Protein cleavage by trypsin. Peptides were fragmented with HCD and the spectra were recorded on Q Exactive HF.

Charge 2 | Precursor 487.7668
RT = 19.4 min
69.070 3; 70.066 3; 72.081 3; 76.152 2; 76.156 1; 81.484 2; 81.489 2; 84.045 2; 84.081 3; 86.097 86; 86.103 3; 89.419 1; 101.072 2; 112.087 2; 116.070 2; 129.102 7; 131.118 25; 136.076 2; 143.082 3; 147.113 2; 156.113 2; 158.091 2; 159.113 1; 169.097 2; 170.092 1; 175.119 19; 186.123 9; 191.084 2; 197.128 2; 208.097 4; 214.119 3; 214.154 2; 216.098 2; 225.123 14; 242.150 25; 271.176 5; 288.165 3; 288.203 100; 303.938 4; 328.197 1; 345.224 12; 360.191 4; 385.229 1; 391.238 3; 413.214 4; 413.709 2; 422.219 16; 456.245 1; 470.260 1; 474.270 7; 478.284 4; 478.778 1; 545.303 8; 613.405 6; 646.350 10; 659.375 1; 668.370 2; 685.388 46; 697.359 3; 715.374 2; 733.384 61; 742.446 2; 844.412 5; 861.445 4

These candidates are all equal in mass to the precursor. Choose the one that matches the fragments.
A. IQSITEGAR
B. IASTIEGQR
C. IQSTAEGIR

C
In terms of matched b and y ions, the counts are 5 for A, 2 for B and 9 for C.

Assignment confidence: 99%
Peak annotations: {"288.203": "y2", "86.097": "immonium L/I", "733.384": "y7", "242.150": "b2", "175.119": "y1", "422.219": "y8-H2O++", "225.123": "b2-NH3", "345.224": "y3", "646.350": "y6", "545.303": "y5", "474.270": "y4", "844.412": "y8-NH3", "271.176": "y2-NH3", "861.445": "y8", "101.072": "immonium Q", "214.154": "a2", "158.091": "y1-NH3", "216.098": "int(QS)", "112.087": "immonium R-NH3", "715.374": "y7-H2O", "84.045": "immonium E-H2O", "328.197": "y3-NH3"}